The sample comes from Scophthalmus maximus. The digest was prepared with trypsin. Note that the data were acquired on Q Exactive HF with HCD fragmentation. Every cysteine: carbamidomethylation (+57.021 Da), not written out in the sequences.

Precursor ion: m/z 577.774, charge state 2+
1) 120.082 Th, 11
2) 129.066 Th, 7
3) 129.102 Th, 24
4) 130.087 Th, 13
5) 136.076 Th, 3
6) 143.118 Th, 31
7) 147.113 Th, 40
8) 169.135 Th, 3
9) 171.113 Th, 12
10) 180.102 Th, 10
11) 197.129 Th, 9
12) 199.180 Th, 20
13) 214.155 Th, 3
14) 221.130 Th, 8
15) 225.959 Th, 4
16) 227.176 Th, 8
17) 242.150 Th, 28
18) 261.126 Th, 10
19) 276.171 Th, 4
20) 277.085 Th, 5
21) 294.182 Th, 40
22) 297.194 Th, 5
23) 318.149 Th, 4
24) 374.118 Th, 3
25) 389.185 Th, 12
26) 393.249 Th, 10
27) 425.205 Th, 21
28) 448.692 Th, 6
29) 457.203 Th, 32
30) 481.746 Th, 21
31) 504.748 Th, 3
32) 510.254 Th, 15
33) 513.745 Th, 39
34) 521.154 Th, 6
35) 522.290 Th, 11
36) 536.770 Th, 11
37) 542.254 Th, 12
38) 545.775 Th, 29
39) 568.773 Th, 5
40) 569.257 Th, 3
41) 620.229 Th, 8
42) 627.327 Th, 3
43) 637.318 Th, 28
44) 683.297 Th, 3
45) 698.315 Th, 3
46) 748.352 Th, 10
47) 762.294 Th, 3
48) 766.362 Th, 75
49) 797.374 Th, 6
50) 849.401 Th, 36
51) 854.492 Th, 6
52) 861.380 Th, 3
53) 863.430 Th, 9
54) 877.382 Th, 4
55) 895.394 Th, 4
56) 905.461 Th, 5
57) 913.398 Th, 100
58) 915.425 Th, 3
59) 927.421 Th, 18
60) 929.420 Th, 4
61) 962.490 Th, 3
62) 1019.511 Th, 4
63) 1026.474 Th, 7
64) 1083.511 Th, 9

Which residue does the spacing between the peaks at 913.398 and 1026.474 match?
The gap comes to 113.076. The residue that fits is leucine or isoleucine (L/I), residue mass 113.084.

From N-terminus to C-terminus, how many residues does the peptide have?
10 amino acid residues.

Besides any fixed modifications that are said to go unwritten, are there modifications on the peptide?
Yes, oxidation on M4.

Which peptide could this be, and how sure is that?
AGLM[Oxidation]EDEVFK 99%

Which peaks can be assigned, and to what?
- y7, 913.398
- y6, 766.362
- y2, 294.182
- y1, 147.113
- y8^2, 513.745
- y7-CH4SO, 849.401
- y7^2, 457.203
- int GL-CO, 143.118
- precursor-CH4SO^2, 545.775
- b3, 242.150
- y5, 637.318
- y1-H2O, 129.102
- y7-CH4SO^2, 425.205
- y8-CH4SO^2, 481.746
- y9-CH4SO^2, 510.254
- y1-NH3, 130.087
- b4, 389.185
- int GL, 171.113
- y9^2, 542.254
- y4, 522.290
- imm(F), 120.082
- y3, 393.249
- int LM[Oxidation], 261.126
- y6-H2O, 748.352
- y9, 1083.511
- y8, 1026.474
- b2, 129.066
- int M[Oxidation]EDE, 521.154
- y7-NH3^2, 448.692
- precursor-H2O^2, 568.773
- int M[Oxidation]E, 277.085
- y7-H2O, 895.394
- y9-CH4SO, 1019.511
- y2-H2O, 276.171
- int GLM[Oxidation], 318.149
- b7, 762.294
- precursor-NH3^2, 569.257
- int EDE, 374.118
- a3, 214.155

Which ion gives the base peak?
m/z 913.398 = y7; the last 7 residues (MEDEVFK), charge 1+.

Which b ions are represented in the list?
b2, b3, b4 and b7.

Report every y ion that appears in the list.
y1, y2, y3, y4, y5, y6, y7, y8 and y9.